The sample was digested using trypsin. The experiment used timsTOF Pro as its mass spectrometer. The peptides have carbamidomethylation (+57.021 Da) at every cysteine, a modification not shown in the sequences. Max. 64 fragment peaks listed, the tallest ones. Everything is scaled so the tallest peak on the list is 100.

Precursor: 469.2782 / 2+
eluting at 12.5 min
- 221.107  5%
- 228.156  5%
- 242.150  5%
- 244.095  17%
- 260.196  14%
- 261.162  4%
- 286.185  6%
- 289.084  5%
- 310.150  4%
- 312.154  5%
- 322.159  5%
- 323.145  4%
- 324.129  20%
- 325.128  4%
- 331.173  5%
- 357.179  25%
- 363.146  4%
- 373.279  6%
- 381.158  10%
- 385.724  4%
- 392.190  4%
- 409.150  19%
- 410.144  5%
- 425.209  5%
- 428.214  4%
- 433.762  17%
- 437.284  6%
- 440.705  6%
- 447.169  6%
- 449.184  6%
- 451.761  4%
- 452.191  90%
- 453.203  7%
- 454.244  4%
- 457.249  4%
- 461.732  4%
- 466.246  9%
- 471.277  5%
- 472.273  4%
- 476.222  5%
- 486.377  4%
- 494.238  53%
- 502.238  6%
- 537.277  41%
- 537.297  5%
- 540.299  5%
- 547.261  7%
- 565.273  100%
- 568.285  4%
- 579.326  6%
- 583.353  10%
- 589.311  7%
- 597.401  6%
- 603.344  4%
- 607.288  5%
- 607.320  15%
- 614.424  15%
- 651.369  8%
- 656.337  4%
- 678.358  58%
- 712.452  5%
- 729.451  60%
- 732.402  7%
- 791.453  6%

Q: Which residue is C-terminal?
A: Lysine, symbol K.

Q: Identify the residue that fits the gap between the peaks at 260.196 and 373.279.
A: Taking the difference yields 113.083, in agreement with leucine or isoleucine (L/I), residue mass 113.084.

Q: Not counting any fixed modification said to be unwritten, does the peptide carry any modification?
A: Modifications to report: none.

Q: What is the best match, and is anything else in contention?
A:
1. AHDQIILK - 0.99

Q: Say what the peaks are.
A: 242.150 int. QI; 244.095 int. DQ; 260.196 y2; 324.129 b3; 331.173 b6-NH3²⁺; 357.179 int. DQI; 373.279 y3; 433.762 y7²⁺; 452.191 b4; 494.238 int. HDQI; 537.277 a5; 547.261 b5-H2O; 565.273 b5; 597.401 y5-NH3; 614.424 y5; 678.358 b6; 729.451 y6; 791.453 b7

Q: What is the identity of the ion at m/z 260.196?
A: The signal at m/z 260.196 is annotated y2: the last 2 residues (LK), charge 1+.